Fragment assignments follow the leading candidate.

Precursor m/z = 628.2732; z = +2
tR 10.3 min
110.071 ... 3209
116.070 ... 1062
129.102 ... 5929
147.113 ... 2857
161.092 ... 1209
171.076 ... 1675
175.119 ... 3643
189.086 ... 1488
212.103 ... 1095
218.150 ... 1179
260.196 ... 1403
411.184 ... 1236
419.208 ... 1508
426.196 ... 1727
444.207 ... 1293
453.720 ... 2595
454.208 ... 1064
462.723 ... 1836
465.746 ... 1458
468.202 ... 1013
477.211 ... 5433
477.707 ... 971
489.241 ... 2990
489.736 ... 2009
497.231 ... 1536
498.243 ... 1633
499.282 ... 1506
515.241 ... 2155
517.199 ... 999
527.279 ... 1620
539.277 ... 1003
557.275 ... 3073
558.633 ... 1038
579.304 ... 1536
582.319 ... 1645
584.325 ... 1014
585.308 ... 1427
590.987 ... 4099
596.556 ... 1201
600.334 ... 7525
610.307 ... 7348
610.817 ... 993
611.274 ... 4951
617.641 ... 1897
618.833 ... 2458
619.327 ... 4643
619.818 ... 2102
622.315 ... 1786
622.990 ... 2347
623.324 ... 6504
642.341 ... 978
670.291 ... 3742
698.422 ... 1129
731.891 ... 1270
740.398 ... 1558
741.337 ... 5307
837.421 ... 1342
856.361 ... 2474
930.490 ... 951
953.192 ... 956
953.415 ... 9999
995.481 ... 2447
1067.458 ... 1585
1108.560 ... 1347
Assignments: {"175.119": "y1", "670.291": "y5", "741.337": "y6", "856.361": "y7", "953.415": "y8", "477.211": "y8 2+", "1067.458": "y9", "189.086": "b2", "468.202": "y8-H2O 2+", "171.076": "b2-H2O", "161.092": "a2"}
Suggested sequence: STNPDAGTC(+71.04)YR
Match probability: 70%
Lower-ranked matches: none of these 30%
Measured neutral mass: 1254.532 Da

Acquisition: In terms of species, the sample is from Akkermansia muciniphila ATCC BAA-835. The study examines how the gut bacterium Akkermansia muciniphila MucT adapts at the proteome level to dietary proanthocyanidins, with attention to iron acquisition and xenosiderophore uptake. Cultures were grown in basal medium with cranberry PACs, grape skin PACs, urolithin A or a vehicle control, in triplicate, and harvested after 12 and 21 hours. The sample: strain: MucT (ATCC BAA-835); material: cells; medium: basal medium; treatment: vehicle control; time: 12 h. Proteolysis: trypsin. Instrument and fragmentation method: Orbitrap Exploris 480, HCD.